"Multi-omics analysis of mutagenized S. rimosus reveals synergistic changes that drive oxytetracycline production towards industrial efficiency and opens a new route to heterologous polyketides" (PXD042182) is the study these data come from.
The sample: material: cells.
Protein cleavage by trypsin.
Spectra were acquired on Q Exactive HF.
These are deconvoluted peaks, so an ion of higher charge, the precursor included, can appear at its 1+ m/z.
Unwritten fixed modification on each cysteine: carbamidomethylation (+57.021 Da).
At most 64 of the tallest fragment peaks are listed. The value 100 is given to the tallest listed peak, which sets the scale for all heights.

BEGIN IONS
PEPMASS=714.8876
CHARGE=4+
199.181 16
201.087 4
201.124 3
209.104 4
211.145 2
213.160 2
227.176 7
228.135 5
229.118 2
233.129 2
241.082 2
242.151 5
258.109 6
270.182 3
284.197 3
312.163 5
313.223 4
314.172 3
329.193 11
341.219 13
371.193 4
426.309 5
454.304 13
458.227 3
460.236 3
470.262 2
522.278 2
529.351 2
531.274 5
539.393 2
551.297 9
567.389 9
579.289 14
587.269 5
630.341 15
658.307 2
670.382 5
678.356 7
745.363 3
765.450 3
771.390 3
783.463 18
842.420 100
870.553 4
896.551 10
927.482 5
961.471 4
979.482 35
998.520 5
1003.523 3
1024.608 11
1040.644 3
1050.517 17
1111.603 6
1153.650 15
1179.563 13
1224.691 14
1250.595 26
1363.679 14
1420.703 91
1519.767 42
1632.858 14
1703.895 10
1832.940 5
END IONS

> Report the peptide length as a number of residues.
28 residues.

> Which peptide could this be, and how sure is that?
  IIGGLITDLQEALVGLAEAHPDVAMPGR	very high, 99%

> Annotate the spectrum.
y3 (329.19); y4 (460.24); y5 (531.27); y6 (630.34); y7 (745.36); y8 (842.42); y9 (979.48); y10 (1050.52); y11 (1179.56); y12 (1250.60); y13 (1363.68); y14 (1420.70); y15 (1519.77); y16 (1632.86); y17 (1703.90); y18 (1832.94); b2 (227.18); b3 (284.20); b4 (341.22); b5 (454.30); b6 (567.39); b8 (783.46); b9 (896.55); b10 (1024.61); b11 (1153.65); b12 (1224.69); y9-H2O (961.47); b8-H2O (765.45); a2 (199.18); a4 (313.22); a5 (426.31); a6 (539.39); int(EA) (201.09); int(DL-CO) (201.12); int(AH) (209.10); int(LV) (213.16); int(IGG) (228.14); int(DL) (229.12); int(LQ) (242.15); int(QE) (258.11); int(LVG) (270.18); int(EAL) (314.17); int(LQE) (371.19); int(TDLQ) (458.23)

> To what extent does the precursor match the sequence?
The calculated value is m/z 714.8877, and the resulting error is -0.1 ppm.